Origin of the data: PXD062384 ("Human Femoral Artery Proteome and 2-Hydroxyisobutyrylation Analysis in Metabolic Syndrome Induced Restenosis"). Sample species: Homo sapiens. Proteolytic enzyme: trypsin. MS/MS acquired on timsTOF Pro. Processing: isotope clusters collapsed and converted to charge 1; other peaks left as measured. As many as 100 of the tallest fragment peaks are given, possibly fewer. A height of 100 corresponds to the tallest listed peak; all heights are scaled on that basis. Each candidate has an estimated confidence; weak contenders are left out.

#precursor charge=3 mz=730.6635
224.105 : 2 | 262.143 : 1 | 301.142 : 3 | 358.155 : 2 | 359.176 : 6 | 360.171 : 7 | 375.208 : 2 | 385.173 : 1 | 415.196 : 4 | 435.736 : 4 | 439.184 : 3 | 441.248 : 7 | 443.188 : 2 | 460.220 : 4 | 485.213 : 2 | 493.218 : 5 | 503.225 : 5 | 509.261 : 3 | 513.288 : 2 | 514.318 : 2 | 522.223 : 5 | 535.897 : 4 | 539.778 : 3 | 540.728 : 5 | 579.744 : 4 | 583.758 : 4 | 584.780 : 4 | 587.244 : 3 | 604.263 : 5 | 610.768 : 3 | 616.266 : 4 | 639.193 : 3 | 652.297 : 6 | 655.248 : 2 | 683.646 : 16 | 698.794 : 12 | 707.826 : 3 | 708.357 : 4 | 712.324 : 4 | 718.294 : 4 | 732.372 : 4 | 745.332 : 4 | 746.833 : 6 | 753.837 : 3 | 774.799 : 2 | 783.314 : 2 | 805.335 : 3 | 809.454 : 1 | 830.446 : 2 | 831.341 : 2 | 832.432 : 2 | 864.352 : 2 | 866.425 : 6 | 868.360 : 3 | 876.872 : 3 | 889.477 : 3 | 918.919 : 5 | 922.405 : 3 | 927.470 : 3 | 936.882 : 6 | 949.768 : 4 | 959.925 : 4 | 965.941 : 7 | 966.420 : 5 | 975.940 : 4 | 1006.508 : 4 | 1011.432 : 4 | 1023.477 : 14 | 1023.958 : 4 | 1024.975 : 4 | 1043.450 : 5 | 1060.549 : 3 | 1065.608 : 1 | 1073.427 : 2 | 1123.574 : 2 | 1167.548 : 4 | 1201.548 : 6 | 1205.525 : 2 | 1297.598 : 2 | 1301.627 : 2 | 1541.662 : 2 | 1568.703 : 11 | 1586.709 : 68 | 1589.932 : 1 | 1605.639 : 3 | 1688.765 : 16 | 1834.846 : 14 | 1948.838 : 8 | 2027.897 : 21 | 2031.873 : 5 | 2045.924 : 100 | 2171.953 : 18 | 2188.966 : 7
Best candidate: GSPNFTPGEHC[+57.0215]EEHVAFFK
Reliability: firm
Not ruled out: nothing close
Formula: C98H136N26O30S; Bond coverage: 10 of 18; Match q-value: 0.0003; Protein: Regulator of MON1-CCZ1 complex (RMC1, Q96DM3); Residues the ladder does not order: G1-S2, G8-E9, E12-A16, F17-K19
Ion assignments:
2045.924 y17
1586.709 y13
2027.897 y17-18
1834.846 y15
1023.477 y17(2+)
1568.703 y13-18
1948.838 y16
441.248 y3
965.941 y16-18(2+)
652.297 y10(2+)
604.263 b6
503.225 b5
966.420 y16-17(2+)
1006.508 y8
583.758 y9(2+)
460.220 int. PNFT
745.332 y12(2+)
707.826 y11-18(2+)
587.244 b6-17
485.213 b5-18
831.341 b15-17(2+)
224.105 b3-18
385.173 int. TPGE